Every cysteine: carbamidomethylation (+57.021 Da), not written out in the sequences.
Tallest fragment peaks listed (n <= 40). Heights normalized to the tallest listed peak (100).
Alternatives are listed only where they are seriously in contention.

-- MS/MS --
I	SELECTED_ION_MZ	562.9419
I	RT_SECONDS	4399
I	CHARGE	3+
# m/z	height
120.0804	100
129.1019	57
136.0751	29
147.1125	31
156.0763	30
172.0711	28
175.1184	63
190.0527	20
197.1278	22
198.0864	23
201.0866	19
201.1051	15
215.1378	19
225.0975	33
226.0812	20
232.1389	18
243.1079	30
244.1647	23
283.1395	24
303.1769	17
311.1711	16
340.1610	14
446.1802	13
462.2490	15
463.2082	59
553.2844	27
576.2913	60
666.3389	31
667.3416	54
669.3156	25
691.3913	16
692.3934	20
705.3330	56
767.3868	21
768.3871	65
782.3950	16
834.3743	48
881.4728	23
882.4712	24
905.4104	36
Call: LGPGQSEIAEELCQR (firm)
Precursor mass error: -0.2 ppm
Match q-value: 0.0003
Observed mass: 1685.804 Da
Order not shown by the fragments: L1-E7
Peak annotations:
  175.1184 y1
  303.1769 y2
  463.2082 y3
  576.2913 y4
  705.3330 y5
  834.3743 y6
  905.4104 y7
  669.3156 b7
  782.3950 b8
  446.1802 y3-17
  283.1395 internal PGQ
  340.1610 internal GPGQ

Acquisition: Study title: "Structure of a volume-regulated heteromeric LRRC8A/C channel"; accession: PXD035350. Organisms in this study: Homo sapiens and Mus musculus. Proteins were cut into peptides with trypsin. For these measurements the instrument was Orbitrap Exploris 480.